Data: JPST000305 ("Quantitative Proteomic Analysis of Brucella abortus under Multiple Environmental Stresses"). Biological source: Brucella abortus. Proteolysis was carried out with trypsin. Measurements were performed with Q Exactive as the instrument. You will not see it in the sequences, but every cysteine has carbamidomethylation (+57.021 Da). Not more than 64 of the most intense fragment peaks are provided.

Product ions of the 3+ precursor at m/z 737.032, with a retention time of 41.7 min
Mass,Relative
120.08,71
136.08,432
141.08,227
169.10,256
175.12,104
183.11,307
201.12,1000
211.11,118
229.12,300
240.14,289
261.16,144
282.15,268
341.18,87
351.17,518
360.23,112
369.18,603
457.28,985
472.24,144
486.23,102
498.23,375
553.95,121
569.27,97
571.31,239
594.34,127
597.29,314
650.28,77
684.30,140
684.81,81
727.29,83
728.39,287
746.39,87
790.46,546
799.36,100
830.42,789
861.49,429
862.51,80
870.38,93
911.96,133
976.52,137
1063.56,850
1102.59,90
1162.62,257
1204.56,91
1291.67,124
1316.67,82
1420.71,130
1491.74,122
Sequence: EVASYPAAEEVSDAPVHPVGGK
Certainty: firm, 99%
Could also be: none close
PTMs: none
Molecular formula: C97H149N25O34
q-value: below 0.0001
Taxon: Brucella abortus
Stretches of unproven order: E1-V2, A3-S4, P6-A7, P15-V16, G20-K22
Matched peaks:
immonium Y 136.08
internal-PA 169.10
a2 201.12
b2-H2O 211.11
b2 229.12
internal-PAA 240.14
y3 261.16
b3-H2O 282.15
y4 360.23
b4-H2O 369.18
y5 457.28
y6 594.34
internal-PAAEEV 597.29
y8 790.46
y17²⁺ 830.42
y9 861.49
y18²⁺ 911.96
y10 976.52
y11 1063.56
y12 1162.62
y13 1291.67
y14 1420.71
y15 1491.74